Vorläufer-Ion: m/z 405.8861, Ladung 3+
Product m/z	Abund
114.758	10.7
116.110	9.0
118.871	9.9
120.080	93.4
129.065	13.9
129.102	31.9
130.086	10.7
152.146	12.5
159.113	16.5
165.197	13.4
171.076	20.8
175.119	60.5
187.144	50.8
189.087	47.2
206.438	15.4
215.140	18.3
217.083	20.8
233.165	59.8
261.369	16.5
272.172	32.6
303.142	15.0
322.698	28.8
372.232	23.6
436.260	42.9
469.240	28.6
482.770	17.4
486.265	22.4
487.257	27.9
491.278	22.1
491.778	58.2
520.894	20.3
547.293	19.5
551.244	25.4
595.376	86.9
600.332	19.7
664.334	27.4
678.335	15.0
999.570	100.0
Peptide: SEQQVAEIRR
Confidence: 99%
Calculated mass: 1214.6367 Da | Precursor error: -0.2 ppm | Bonds covered: 5 of 9 | Protein match: RNA helicase (mahe, Q9W3M7) | Organism: Drosophila melanogaster | Neutral mass: 1214.636 Da
Peaks accounted for:
999.570: y8
175.119: y1
491.778: y8-NH3²⁺
189.087: a2
436.260: y7²⁺
322.698: y5²⁺
372.232: y6²⁺
491.278: y8-H2O²⁺
217.083: b2

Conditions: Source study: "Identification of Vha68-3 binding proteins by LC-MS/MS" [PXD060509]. Species sampled: Drosophila melanogaster. HA-tag immunoprecipitation from transfected S2 cells; SDS-PAGE, in-gel trypsin digestion, StageTip desalting; Easy-nLC 1200 C18 nanoLC, Orbitrap Fusion Lumos DDA with HCD; label-free quantification. Proteolysis: trypsin. Acquired on Orbitrap Fusion Lumos. Processing: isotope clusters collapsed and converted to charge 1; other peaks left as measured.